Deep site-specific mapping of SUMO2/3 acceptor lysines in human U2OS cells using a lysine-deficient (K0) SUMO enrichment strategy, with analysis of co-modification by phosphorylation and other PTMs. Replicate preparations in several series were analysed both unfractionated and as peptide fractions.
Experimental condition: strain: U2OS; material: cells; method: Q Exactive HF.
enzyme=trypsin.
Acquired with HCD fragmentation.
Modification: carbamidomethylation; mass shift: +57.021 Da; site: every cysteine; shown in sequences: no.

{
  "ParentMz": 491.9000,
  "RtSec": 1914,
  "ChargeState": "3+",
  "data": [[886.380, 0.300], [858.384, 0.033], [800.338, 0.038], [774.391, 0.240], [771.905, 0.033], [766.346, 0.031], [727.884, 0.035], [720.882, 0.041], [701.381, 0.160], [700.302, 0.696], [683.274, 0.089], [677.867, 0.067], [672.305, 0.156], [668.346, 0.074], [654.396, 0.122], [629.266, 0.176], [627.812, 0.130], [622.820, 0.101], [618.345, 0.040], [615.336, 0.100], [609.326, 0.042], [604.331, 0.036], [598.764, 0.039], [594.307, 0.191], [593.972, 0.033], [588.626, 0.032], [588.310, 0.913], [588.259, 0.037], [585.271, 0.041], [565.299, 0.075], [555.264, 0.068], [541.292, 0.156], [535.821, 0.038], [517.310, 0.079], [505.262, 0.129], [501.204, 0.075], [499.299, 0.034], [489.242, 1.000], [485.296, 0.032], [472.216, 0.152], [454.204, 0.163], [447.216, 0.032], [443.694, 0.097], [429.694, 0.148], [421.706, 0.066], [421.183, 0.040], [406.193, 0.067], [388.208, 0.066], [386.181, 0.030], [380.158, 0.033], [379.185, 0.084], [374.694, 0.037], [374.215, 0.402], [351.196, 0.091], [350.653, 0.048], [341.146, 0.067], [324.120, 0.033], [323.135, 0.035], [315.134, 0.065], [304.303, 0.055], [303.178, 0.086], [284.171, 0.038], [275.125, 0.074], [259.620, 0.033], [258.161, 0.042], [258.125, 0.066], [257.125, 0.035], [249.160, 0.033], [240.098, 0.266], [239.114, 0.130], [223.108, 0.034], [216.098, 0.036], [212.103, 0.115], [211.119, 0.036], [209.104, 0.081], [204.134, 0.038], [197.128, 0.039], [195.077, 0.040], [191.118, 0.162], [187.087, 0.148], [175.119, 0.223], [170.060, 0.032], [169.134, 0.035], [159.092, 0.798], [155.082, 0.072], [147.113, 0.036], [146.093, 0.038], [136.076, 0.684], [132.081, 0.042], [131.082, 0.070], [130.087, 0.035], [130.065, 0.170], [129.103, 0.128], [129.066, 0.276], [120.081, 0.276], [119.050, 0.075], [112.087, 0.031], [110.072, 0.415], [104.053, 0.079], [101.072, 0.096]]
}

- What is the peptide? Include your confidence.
  1. DNRDQAWVDAQR (secure, 99%)

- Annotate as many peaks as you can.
  175.119 = y1, 303.178 = y2, 374.215 = y3, 489.242 = y4, 588.310 = y5, 774.391 = y6, 386.181 = b3, 501.204 = b4, 629.266 = b5, 315.134 = b5++, 700.302 = b6, 350.653 = b6++, 886.380 = b7, 443.694 = b7++, 472.216 = y4-NH3, 379.185 = y6-NH3++, 683.274 = b6-NH3, 672.305 = a6, 858.384 = a7, 258.125 = int. AW, 101.072 = imm. Q, 112.087 = imm. R-NH3, 159.092 = imm. W

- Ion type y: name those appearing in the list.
  y1, y2, y3, y4, y5 and y6.

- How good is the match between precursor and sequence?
  Computed m/z 491.8992, giving +1.7 ppm error.

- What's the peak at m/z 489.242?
  You are looking at y4 at m/z 489.242, which corresponds to the last 4 residues (DAQR), charge 1+.

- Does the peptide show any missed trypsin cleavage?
  The number of missed sites is 1: after R3.